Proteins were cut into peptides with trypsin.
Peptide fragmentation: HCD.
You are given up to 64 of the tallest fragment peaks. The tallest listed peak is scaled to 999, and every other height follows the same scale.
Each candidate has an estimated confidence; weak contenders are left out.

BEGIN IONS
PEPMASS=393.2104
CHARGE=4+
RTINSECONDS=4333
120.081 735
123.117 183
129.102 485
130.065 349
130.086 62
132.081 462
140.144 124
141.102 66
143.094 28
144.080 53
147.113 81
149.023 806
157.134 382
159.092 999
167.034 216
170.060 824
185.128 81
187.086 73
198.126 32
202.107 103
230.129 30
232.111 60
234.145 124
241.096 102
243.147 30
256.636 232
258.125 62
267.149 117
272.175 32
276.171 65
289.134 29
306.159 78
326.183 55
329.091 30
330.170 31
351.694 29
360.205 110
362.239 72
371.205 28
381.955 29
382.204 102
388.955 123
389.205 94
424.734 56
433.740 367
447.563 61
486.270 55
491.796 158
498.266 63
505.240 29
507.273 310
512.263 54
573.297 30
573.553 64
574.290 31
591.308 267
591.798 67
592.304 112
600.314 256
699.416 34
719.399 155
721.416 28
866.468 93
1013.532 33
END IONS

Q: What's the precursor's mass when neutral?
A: The neutral mass is 1568.812 Da, from (m/z − 1.00728) × 4.

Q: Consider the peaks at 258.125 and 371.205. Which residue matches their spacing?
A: The gap is 113.080, which matches leucine or isoleucine (L/I), residue mass 113.084.

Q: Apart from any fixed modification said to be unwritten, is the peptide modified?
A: No reportable modification.

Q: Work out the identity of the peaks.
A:
147.113 y1+
234.145 y2+
362.239 y3+
591.308 y5+
719.399 y6+
360.205 y6++
866.468 y7+
433.740 y7++
1013.532 y8+
507.273 y8++
600.314 y9++
258.125 b2+
371.205 b3+
129.102 y1-H2O+
130.086 y1-NH3+
573.297 y5-H2O+
351.694 y6-NH3++
424.734 y7-H2O++
498.266 y8-H2O++
591.798 y9-NH3++
230.129 a2+
388.955 p-NH3++++
157.134 int AL-CO
185.128 int AL
243.147 int KN
276.171 int FK
486.270 int KNDK
505.240 int FKND
120.081 imm F
159.092 imm W
389.205 p-NH3++++ M+1

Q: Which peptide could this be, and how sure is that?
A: WALWFFKNDKSK
Reliability: secure, 99%

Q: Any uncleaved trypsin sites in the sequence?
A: Number missed: 2, directly after K7 and K10.

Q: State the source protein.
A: Eukaryotic translation initiation factor 4E (EIF4E, P06730), residues 43 to 54.

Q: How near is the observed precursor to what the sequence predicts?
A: Calc. m/z 393.2108, error -0.9 ppm.